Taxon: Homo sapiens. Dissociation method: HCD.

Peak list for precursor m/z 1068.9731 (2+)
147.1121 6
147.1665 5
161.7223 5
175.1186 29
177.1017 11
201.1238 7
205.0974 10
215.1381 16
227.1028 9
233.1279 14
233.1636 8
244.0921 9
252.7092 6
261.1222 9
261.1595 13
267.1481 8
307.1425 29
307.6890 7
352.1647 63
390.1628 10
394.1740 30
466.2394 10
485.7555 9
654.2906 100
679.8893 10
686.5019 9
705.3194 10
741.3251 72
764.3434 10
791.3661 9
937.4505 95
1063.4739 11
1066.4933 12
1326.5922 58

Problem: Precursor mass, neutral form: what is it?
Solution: Mass (neutral) 2135.932 Da, computed as (m/z − 1.00728) × 2.

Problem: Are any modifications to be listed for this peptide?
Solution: Yes. On the peptide: carbamidomethylation on C4 and carbamidomethylation on C16.

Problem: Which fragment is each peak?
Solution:
y1	147.1121
internal EP	227.1028
internal PY-28	233.1279
internal FI-28	233.1636
internal DQ	244.0921
internal PY	261.1222
internal FI	261.1595
a2	267.1481
y2	307.1425
internal PYE	390.1628
y3	394.1740
y5	654.2906
y6	741.3251
y8	937.4505
y9	1066.4933
y11	1326.5922

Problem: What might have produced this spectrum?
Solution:
1. FFIC[+57.0215]DQPYEPVSPYSC[+57.0215]K (prob. 95%)